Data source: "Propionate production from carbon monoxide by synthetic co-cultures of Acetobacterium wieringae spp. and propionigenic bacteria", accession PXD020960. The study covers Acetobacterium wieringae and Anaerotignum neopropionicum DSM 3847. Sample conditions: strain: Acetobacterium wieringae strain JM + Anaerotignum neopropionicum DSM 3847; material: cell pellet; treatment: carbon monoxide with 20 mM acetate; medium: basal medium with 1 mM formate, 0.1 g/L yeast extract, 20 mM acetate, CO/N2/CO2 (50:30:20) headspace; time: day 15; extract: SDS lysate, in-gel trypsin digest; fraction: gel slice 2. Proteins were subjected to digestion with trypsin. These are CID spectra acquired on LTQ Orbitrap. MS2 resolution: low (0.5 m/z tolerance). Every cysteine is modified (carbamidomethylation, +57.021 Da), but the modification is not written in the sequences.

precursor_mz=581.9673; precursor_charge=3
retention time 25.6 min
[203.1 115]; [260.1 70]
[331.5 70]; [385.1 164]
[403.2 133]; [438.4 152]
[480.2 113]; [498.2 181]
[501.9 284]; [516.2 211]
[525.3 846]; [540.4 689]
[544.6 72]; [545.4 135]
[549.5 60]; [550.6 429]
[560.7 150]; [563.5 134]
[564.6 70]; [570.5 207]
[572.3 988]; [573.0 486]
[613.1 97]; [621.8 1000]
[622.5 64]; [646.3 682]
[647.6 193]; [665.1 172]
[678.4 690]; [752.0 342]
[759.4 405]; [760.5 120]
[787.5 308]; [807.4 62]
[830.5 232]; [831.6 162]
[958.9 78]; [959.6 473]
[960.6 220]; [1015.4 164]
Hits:
1) GIAM(+15.99)IYPETHAAGIGAR	75%
2) something else	25%
Neutral mass: 1742.880 Da
Assigned peaks: 501.9 [b5]; 525.3 [y15^3+]; 540.4 [y11^2+]; 613.1 [y12-NH3^2+ or y12-H2O^2+]; 621.8 [y12^2+]; 665.1 [b6]; 678.4 [y13^2+]; 752.0 [y8 or y14^2+]; 787.5 [y15^2+]